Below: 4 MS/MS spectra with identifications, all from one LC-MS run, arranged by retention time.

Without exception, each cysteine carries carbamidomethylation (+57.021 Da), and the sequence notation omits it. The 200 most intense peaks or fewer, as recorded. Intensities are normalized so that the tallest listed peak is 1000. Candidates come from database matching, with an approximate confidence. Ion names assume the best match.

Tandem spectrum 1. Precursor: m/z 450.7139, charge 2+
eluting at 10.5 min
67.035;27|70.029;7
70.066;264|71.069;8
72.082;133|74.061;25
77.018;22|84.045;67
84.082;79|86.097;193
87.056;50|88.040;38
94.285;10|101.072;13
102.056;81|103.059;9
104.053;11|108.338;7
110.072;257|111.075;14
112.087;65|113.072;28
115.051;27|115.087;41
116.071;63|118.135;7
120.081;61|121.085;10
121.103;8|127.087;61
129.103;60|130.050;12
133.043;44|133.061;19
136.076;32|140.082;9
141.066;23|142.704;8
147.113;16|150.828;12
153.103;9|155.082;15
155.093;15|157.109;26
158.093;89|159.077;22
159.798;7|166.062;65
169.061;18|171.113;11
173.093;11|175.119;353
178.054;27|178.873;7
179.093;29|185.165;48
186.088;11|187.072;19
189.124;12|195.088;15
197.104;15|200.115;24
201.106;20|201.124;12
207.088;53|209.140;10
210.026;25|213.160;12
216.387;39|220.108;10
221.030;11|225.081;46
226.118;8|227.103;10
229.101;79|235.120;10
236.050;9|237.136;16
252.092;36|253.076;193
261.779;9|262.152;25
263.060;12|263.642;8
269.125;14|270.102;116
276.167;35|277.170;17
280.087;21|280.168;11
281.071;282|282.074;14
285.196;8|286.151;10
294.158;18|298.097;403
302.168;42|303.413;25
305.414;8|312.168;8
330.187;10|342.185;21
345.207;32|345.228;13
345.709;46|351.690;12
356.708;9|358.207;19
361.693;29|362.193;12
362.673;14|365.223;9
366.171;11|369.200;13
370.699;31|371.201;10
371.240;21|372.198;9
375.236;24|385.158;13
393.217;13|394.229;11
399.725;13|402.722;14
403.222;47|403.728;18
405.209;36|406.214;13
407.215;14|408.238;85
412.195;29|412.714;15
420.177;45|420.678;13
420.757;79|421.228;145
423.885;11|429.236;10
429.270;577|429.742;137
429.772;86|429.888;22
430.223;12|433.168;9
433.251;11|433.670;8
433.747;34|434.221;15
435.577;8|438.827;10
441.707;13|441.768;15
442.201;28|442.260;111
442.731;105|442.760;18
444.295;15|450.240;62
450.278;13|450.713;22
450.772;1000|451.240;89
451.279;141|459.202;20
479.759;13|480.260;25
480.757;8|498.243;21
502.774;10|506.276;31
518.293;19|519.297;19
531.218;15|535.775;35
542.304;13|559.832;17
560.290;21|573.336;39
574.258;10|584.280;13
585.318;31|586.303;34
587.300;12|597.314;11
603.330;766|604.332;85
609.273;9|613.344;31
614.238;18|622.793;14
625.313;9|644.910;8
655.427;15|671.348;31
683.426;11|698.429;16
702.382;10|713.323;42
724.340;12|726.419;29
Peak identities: 175.119 y1+ +R, 262.152 y2+ +S, 375.236 y3+ +I, 506.276 y4+ +M, 603.330 y5+ +P, 302.168 y5++, 370.699 y6++ +H, 298.097 b2+ +CH, 157.109 y1-H2O+, 158.093 y1-NH3+, 358.207 y3-NH3+, 585.318 y5-H2O+, 586.303 y5-NH3+, 361.693 y6-H2O++, 280.087 b2-H2O+, 133.043 a1+, 270.102 a2+, 441.707 parent-H2O++, 442.201 parent-NH3++, 450.713 parent++, 201.106 int(PM-CO), 201.124 int(IS), 229.101 int(PM), 235.120 int(HP), 342.185 int(PMI), 70.066 imm(P), 86.097 imm(L/I), 104.053 imm(M), 110.072 imm(H), 112.087 imm(R-NH3), 71.069 imm(P) isotope, 111.075 imm(H) isotope, 362.193 y6-H2O++ isotope, 371.201 y6++ isotope, 604.332 y5+ isotope
Best candidate: CHPMISR (confidence 99%)

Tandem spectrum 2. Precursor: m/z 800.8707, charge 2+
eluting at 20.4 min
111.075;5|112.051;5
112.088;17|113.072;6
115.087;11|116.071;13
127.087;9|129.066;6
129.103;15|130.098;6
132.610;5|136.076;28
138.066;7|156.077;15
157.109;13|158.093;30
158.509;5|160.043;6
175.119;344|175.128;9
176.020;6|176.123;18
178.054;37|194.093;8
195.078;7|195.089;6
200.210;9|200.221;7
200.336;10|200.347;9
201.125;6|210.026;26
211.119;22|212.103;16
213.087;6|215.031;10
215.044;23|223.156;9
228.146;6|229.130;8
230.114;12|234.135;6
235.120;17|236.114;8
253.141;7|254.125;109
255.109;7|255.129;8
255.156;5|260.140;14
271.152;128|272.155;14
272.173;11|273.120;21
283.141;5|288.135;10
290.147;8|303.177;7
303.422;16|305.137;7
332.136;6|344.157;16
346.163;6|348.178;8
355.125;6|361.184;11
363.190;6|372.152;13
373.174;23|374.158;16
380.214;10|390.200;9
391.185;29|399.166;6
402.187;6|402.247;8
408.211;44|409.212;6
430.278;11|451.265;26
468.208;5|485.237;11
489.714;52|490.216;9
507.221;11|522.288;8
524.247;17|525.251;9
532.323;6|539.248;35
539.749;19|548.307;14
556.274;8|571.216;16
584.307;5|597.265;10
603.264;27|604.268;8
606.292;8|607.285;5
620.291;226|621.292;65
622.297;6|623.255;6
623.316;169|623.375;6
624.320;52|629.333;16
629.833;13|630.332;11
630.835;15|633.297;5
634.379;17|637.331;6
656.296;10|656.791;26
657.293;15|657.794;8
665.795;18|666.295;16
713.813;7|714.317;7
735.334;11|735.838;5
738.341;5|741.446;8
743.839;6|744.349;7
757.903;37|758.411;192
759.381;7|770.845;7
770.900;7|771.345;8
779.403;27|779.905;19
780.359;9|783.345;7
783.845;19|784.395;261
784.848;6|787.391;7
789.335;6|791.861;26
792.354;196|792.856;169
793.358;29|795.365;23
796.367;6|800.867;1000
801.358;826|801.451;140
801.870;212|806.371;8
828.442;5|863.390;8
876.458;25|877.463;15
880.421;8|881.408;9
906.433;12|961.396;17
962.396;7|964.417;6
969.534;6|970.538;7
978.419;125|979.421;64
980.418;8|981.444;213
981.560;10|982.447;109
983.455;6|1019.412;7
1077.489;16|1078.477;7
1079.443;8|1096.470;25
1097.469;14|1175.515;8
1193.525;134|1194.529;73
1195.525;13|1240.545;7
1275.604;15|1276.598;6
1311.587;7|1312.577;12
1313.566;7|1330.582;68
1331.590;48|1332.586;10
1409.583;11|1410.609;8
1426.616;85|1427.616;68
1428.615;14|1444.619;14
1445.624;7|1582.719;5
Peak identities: 175.119 y1+ +R, 290.147 y2+ +D, 361.184 y3+ +A, 524.247 y4+ +Y, 623.316 y5+ +V, 738.341 y6+ +D, 795.365 y7+ +G, 981.444 y8+ +W, 1096.470 y9+ +D, 1193.525 y10+ +P, 597.265 y10++, 1330.582 y11+ +H, 665.795 y11++, 743.839 y12++ +R, 271.152 b2+ +NR, 408.211 b3+ +H, 620.291 b5+ +PD, 806.371 b6+ +W, 863.390 b7+ +G, 978.419 b8+ +D, 489.714 b8++, 1077.489 b9+ +V, 539.248 b9++, 1240.545 b10+ +Y, 1311.587 b11+ +A, 656.296 b11++, 1426.616 b12+ +D, 713.813 b12++, 157.109 y1-H2O+, 158.093 y1-NH3+, 273.120 y2-NH3+, 344.157 y3-NH3+, 507.221 y4-NH3+, 606.292 y5-NH3+, 964.417 y8-NH3+, 1079.443 y9-NH3+, 1175.515 y10-H2O+, 1312.577 y11-H2O+, 656.791 y11-H2O++, 735.334 y12-NH3++, 253.141 b2-H2O+, 254.125 b2-NH3+, 390.200 b3-H2O+, 391.185 b3-NH3+, 603.264 b5-NH3+, 961.396 b8-NH3+, 1409.583 b12-NH3+, 380.214 a3+, 791.861 parent-H2O++, 792.354 parent-NH3++, 800.867 parent++, 213.087 int(PD), 235.120 int(HP), 399.166 int(PDW), 571.216 int(PDWGD), 112.088 imm(R-NH3), 136.076 imm(Y), 176.123 y1+ isotope, 255.129 b2-NH3+ isotope, 272.155 b2+ isotope, 409.212 b3+ isotope, 490.216 b8++ isotope, 525.251 y4+ isotope, 539.749 b9++ isotope, 604.268 b5-NH3+ isotope, 621.292 b5+ isotope, 622.297 b5+ 2nd isotope, 624.320 y5+ isotope, 657.293 y11-H2O++ isotope, 657.794 y11-H2O++ 2nd isotope, 666.295 y11++ isotope, 714.317 b12++ isotope, 735.838 y12-NH3++ isotope, 792.856 parent-NH3++ isotope, 793.358 parent-NH3++ 2nd isotope, 796.367 y7+ isotope, 962.396 b8-NH3+ isotope, 979.421 b8+ isotope, 980.418 b8+ 2nd isotope, 982.447 y8+ isotope, 983.455 y8+ 2nd isotope, 1097.469 y9+ isotope, 1194.529 y10+ isotope, 1195.525 y10+ 2nd isotope, 1331.590 y11+ isotope, 1332.586 y11+ 2nd isotope, 1427.616 b12+ isotope, 1428.615 b12+ 2nd isotope
Best candidate: NRHPDWGDVYADR (confidence 99%)

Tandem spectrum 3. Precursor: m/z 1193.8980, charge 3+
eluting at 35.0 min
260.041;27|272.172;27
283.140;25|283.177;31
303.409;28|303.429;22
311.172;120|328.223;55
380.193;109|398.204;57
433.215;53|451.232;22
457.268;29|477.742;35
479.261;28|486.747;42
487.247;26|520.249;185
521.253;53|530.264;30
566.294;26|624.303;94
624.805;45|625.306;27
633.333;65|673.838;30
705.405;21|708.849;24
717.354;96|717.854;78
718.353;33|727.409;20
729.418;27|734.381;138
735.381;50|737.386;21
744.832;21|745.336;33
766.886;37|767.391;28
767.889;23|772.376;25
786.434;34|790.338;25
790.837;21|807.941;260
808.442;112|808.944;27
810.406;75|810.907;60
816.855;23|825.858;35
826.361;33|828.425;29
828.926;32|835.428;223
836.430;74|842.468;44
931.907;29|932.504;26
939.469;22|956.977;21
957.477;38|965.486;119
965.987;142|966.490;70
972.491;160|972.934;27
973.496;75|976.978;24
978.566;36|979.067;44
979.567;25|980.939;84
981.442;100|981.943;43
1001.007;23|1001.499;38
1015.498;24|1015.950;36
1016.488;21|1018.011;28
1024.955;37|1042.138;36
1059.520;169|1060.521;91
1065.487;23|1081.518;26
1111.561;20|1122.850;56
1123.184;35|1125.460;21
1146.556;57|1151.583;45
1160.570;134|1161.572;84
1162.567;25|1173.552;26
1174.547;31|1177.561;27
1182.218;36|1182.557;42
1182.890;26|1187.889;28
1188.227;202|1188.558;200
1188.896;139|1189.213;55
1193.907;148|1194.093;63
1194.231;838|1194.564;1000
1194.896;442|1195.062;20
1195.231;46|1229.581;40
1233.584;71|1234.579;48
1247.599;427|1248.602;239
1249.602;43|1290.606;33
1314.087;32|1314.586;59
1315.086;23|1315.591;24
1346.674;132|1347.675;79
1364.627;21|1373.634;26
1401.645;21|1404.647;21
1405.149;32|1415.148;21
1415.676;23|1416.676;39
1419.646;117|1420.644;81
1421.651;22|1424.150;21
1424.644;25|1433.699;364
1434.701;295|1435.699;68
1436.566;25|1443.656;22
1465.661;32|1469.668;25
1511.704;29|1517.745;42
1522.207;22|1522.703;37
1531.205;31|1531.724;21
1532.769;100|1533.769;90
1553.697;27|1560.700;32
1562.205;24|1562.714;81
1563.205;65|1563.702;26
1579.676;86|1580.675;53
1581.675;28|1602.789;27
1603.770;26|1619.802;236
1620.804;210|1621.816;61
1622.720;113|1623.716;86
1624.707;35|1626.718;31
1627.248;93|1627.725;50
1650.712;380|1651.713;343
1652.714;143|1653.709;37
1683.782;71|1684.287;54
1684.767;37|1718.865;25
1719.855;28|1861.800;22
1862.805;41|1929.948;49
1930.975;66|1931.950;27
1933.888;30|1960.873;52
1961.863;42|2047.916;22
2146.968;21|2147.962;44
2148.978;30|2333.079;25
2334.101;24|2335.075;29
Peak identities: 433.215 y5+, 520.249 y6+ +S, 633.333 y7+ +I, 734.381 y8+ +T, 835.428 y9+ +T, 972.491 y10+ +H, 486.747 y10++, 1059.520 y11+ +S, 530.264 y11++, 1160.570 y12+ +T, 1247.599 y13+ +S, 624.303 y13++, 1346.674 y14+ +V, 673.838 y14++, 1433.699 y15+ +S, 717.354 y15++, 1532.769 y16+ +V, 766.886 y16++, 1619.802 y17+ +S, 810.406 y17++, 1718.865 y18+ +V, 965.486 y20++ +PN, 1001.007 y21++ +A, 1404.647 y28++, 1562.205 y31++ +GEE, 1626.718 y32++ +E, 328.223 b3+ +TLL, 457.268 b4+ +E, 772.376 b7+ +GEE, 1015.498 b9+ +SR, 1146.556 b10+ +M, 1233.584 b11+ +S, 1290.606 b12+ +G, 1419.646 b13+ +E, 1579.676 b14+ +C, 790.338 b14++, 1650.712 b15+ +A, 825.858 b15++, 1861.800 b17+ +PN, 1960.873 b18+ +V, 980.939 b18++, 2047.916 b19+ +S, 2146.968 b20+ +V, 2333.079 b22+ +SV, 477.742 y10-H2O++, 1229.581 y13-H2O+, 1416.676 y15-NH3+, 1602.789 y17-NH3+, 956.977 y20-NH3++, 1553.697 y31-NH3++, 1401.645 b13-H2O+, 816.855 b15-H2O++, 1015.950 b19-NH3++, 1065.487 b20-NH3++, 1364.627 b26-NH3++, 1415.148 b27-NH3++, 1465.661 b28-NH3++, 1522.207 b29-NH3++, 1622.720 a15+, 1187.889 parent-H2O+++, 1188.227 parent-NH3+++, 283.140 int(APN), 311.172 int(PNV), 398.204 int(PNVS), 487.247 y10++ isotope, 521.253 y6+ isotope, 624.805 y13++ isotope, 625.306 y13++ 2nd isotope, 717.854 y15++ isotope, 718.353 y15++ 2nd isotope, 735.381 y8+ isotope, 767.391 y16++ isotope, 767.889 y16++ 2nd isotope, 790.837 b14++ isotope, 810.907 y17++ isotope, 826.361 b15++ isotope, 836.430 y9+ isotope, 957.477 y20-NH3++ isotope, 965.987 y20++ isotope, 966.490 y20++ 2nd isotope, 973.496 y10+ isotope, 981.442 b18++ isotope, 981.943 b18++ 2nd isotope, 1060.521 y11+ isotope, 1161.572 y12+ isotope, 1162.567 y12+ 2nd isotope, 1188.558 parent-NH3+++ isotope, 1188.896 parent-NH3+++ 2nd isotope, 1234.579 b11+ isotope, 1248.602 y13+ isotope, 1249.602 y13+ 2nd isotope, 1347.675 y14+ isotope, 1405.149 y28++ isotope, 1420.644 b13+ isotope, 1421.651 b13+ 2nd isotope, 1434.701 y15+ isotope, 1435.699 y15+ 2nd isotope, 1522.703 b29-NH3++ isotope, 1533.769 y16+ isotope, 1562.714 y31++ isotope, 1563.205 y31++ 2nd isotope, 1563.702 y31++ 3rd isotope, 1580.675 b14+ isotope, 1581.675 b14+ 2nd isotope, 1620.804 y17+ isotope, 1621.816 y17+ 2nd isotope, 1623.716 a15+ isotope, 1624.707 a15+ 2nd isotope, 1651.713 b15+ isotope, 1652.714 b15+ 2nd isotope, 1653.709 b15+ 3rd isotope, 1719.855 y18+ isotope, 1862.805 b17+ isotope, 1961.863 b18+ isotope, 2147.962 b20+ isotope, 2148.978 b20+ 2nd isotope, 2334.101 b22+ isotope
Best candidate: TLLEGEESRMSGECAPNVSVSVSTSHTTISGGGSR (confidence 99%)

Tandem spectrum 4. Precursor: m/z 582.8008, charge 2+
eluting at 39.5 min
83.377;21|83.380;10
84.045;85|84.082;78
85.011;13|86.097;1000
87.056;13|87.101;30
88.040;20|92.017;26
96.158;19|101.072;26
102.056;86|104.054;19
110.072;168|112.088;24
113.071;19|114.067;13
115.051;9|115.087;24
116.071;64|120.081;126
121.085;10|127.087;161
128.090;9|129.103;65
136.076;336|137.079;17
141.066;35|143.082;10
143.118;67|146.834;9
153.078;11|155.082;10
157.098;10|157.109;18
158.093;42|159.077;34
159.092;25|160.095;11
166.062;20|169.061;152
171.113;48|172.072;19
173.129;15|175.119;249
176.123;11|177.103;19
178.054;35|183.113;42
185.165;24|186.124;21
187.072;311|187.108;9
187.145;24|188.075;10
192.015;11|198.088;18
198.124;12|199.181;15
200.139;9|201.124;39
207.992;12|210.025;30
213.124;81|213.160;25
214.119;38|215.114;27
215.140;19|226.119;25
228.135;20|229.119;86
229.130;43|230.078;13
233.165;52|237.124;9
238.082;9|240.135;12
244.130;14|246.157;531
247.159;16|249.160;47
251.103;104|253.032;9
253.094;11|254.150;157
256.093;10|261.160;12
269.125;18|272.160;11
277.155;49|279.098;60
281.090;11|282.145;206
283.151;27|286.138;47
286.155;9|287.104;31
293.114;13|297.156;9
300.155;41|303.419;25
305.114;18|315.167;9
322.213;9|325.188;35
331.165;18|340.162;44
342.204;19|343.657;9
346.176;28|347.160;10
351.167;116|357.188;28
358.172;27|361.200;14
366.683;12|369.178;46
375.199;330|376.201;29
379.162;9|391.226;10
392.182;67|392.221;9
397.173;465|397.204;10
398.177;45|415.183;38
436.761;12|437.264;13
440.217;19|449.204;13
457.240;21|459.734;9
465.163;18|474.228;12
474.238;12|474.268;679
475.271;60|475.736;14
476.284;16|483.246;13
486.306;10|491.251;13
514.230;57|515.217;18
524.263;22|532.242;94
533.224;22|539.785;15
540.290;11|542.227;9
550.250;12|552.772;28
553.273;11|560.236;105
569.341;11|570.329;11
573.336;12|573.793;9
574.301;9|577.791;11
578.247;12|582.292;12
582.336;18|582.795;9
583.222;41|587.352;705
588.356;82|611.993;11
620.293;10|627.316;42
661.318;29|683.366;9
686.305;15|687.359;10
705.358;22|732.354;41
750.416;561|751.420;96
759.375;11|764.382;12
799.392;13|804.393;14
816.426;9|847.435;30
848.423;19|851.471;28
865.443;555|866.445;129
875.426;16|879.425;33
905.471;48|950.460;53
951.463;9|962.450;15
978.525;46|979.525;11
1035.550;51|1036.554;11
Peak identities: 175.119 y1+ +R, 246.157 y2+ +A, 375.199 y3+ +E, 474.268 y4+ +V, 587.352 y5+ +L, 750.416 y6+ +Y, 865.443 y7+ +D, 978.525 y8+ +L, 1035.550 y9+ +G, 187.072 b2+ +EG, 300.155 b3+ +L, 415.183 b4+ +D, 578.247 b5+ +Y, 157.109 y1-H2O+, 158.093 y1-NH3+, 229.130 y2-NH3+, 357.188 y3-H2O+, 358.172 y3-NH3+, 457.240 y4-NH3+, 569.341 y5-H2O+, 570.329 y5-NH3+, 847.435 y7-H2O+, 848.423 y7-NH3+, 169.061 b2-H2O+, 282.145 b3-H2O+, 397.173 b4-H2O+, 560.236 b5-H2O+, 102.056 a1+, 159.077 a2+, 272.160 a3+, 550.250 a5+, 573.793 parent-H2O++, 582.795 parent++, 143.118 int(GL-CO), 171.113 int(GL), 185.165 int(LV-CO), 201.124 int(LD-CO), 213.160 int(LV), 229.119 int(LD), 249.160 int(YL-CO), 251.103 int(DY-CO), 277.155 int(YL), 279.098 int(DY), 286.138 int(GLD), 342.204 int(LVE), 392.182 int(LDY), 449.204 int(GLDY), 491.251 int(DYLV), 84.045 imm(E-H2O), 86.097 imm(L/I), 88.040 imm(D), 112.088 imm(R-NH3), 136.076 imm(Y), 87.101 imm(L/I) isotope, 137.079 imm(Y) isotope, 176.123 y1+ isotope, 188.075 b2+ isotope, 247.159 y2+ isotope, 283.151 b3-H2O+ isotope, 376.201 y3+ isotope, 398.177 b4-H2O+ isotope, 475.271 y4+ isotope, 588.356 y5+ isotope, 751.420 y6+ isotope, 866.445 y7+ isotope, 979.525 y8+ isotope, 1036.554 y9+ isotope
Best candidate: EGLDYLVEAR (confidence 99%)

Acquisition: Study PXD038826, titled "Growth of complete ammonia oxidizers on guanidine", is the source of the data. Source species: Candidatus Nitrospira inopinata. Cells lysed in urea/thiourea, reduced with DTT, alkylated with iodoacetamide, trypsin digested, desalted on C18 ZipTips; nanoLC-MS on Q Exactive HF, Orbitrap MS 350-1550 m/z at 120,000 resolution. The proteins were cleaved with trypsin. Spectra were acquired by HCD fragmentation; the instrument was Q Exactive HF.